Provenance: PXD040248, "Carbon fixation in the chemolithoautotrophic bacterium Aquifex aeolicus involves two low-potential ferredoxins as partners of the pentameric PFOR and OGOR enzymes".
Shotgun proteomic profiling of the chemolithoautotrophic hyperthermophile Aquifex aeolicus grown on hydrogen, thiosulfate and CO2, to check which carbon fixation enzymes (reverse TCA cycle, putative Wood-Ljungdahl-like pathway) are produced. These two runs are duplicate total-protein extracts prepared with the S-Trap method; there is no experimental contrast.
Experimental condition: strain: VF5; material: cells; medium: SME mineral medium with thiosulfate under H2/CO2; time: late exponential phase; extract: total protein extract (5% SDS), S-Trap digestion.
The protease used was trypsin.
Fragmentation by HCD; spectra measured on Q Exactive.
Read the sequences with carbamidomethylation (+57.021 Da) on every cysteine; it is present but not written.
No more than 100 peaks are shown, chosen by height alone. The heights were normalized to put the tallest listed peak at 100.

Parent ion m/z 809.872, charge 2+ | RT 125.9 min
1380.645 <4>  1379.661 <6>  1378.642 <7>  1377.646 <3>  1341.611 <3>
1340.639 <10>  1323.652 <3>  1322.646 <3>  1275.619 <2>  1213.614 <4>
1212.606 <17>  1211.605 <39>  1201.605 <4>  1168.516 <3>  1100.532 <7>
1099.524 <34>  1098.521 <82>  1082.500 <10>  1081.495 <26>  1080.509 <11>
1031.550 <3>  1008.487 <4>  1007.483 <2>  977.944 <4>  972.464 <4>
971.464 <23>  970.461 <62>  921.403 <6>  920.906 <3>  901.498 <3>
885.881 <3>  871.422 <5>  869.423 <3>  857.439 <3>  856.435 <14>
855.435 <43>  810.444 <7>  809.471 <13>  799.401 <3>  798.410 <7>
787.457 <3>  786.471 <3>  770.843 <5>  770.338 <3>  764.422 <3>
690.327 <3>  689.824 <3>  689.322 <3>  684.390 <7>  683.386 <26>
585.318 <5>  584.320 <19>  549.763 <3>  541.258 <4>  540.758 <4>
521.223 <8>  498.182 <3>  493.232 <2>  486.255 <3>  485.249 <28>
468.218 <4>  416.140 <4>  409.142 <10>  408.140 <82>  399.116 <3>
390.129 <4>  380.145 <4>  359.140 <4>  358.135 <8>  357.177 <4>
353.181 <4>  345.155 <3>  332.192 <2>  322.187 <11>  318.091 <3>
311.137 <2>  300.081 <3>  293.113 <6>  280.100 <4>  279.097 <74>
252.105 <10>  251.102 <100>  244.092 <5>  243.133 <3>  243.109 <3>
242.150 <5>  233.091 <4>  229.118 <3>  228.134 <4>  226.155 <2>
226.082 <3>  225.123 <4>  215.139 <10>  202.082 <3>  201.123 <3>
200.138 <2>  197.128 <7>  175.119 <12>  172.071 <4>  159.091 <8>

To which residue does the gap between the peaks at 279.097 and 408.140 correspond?
It works out to 129.043, which fits glutamate (E) (residue mass 129.043).

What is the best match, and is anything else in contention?
  DYEIQDGDVVYFR: 0.99

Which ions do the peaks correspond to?
175.119 is y1, 215.139 is internal-EI-CO, 225.123 is internal-EI-H2O, 242.150 is internal-IQ, 243.133 is internal-EI, 244.092 is internal-QD, 251.102 is a2, 252.105 is a2 isotope, 279.097 is b2, 280.100 is b2 isotope, 293.113 is internal-YE, 311.137 is internal-YF, 322.187 is y2, 357.177 is internal-IQD, 380.145 is a3, 390.129 is b3-H2O, 408.140 is b3, 409.142 is b3 isotope, 416.140 is internal-QDGD, 485.249 is y3, 486.255 is y3 isotope, 493.232 is a4, 521.223 is b4, 540.758 is y9-H2O²⁺, 541.258 is y9-H2O²⁺ isotope, 549.763 is y9²⁺, 584.320 is y4, 585.318 is y4 isotope, 683.386 is y5, 684.390 is y5 isotope, 798.410 is y6, 855.435 is y7, 856.435 is y7 isotope, 857.439 is y7 2nd isotope, 970.461 is y8, 971.464 is y8 isotope, 972.464 is y8 2nd isotope, 1080.509 is y9-H2O, 1081.495 is y9-NH3, 1082.500 is y9-NH3 isotope, 1098.521 is y9, 1099.524 is y9 isotope, 1100.532 is y9 2nd isotope, 1211.605 is y10, 1212.606 is y10 isotope, 1213.614 is y10 2nd isotope, 1322.646 is y11-H2O, 1323.652 is y11-H2O isotope, 1340.639 is y11

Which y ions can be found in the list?
y1, y2, y3, y4, y5, y6, y7, y8, y9, y10 and y11.

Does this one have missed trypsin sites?
No missed cleavages.

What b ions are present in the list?
b2, b3 and b4.